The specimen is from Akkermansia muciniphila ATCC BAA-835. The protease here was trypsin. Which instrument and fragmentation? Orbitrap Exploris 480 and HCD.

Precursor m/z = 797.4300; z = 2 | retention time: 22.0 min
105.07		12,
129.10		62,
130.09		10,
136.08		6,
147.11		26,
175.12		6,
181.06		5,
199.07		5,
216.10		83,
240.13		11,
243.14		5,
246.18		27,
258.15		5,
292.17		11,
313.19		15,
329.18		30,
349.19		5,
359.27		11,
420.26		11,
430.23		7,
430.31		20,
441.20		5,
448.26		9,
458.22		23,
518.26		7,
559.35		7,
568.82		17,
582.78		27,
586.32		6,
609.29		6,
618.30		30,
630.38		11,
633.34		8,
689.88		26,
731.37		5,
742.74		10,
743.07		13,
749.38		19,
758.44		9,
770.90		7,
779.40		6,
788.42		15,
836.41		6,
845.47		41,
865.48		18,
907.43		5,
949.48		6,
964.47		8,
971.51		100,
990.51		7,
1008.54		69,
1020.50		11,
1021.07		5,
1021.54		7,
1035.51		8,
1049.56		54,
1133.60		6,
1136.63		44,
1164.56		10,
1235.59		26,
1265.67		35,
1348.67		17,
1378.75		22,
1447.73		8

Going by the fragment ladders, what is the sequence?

Precursor (2+) at m/z 797.4300: neutral mass 1592.845 Da.

In the y series, reading runs from the C-terminus and begins at water plus a proton (19.018):
y1 147.11: +128.09 = K
y2 246.18: +99.07 = V
y3 359.27: +113.09 = L/I
y4 430.31: +71.04 = A
y5 559.35: +129.04 = E
y6 630.38: +71.03 = A
y7 758.44: +128.06 = Q
y8 845.47: +87.03 = S
y9 1008.54: +163.07 = Y
y10 1136.63: +128.09 = K
y11 1265.67: +129.04 = E
y12 1378.75: +113.08 = L/I
Gap from the last y ion to MH+: 215.10 = a gap that may be N + T, or Q + S (this step gives no order)

b ladder (N-terminus first), start = proton (1.007):
b2 216.10: +215.09 = a gap that may be N + T, or Q + S (this step gives no order)
b3 329.18: +113.08 = L/I
b4 458.22: +129.04 = E
b5 586.32: +128.10 = K
b6 749.38: +163.06 = Y
b7 836.41: +87.03 = S
b8 964.47: +128.06 = Q
b9 1035.51: +71.04 = A
b10 1164.56: +129.05 = E
b11 1235.59: +71.03 = A
b12 1348.67: +113.08 = L/I
b13 1447.73: +99.06 = V
Gap between the last b ion and the whole peptide (MH+, less water): 128.11 = K

Partial sequence: [215.09]LEKYSQAEALVK. L stands for leucine or isoleucine, which have the same mass.

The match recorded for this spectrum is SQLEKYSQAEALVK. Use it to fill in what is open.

215.09 Da is SQ, whose residues add up to 215.091.
Total: 1592.841 Da calculated, 1592.845 Da from the precursor.

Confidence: secure, 99%
Ions assigned: [(129.10, "y1-H2O+"), (130.09, "y1-NH3+"), (136.08, "imm. Y"), (147.11, "y1+"), (199.07, "b2-NH3+"), (216.10, "b2+"), (240.13, "int(EK-H2O)"), (243.14, "int(LE)"), (246.18, "y2+"), (258.15, "int(EK)"), (292.17, "int(KY)"), (329.18, "b3+"), (359.27, "y3+"), (430.23, "a4+"), (430.31, "y4+"), (458.22, "b4+"), (518.26, "b9++"), (559.35, "y5+"), (568.82, "y10++"), (582.78, "b10++"), (586.32, "b5+"), (609.29, "b11-H2O++"), (618.30, "b11++"), (630.38, "y6+"), (633.34, "y11++"), (689.88, "y12++"), (731.37, "b6-H2O+"), (749.38, "b6+"), (758.44, "y7+"), (788.42, "p-H2O++"), (836.41, "b7+"), (845.47, "y8+"), (964.47, "b8+"), (1008.54, "y9+"), (1035.51, "b9+"), (1136.63, "y10+"), (1164.56, "b10+"), (1235.59, "b11+"), (1265.67, "y11+"), (1348.67, "b12+"), (1378.75, "y12+"), (1447.73, "b13+")]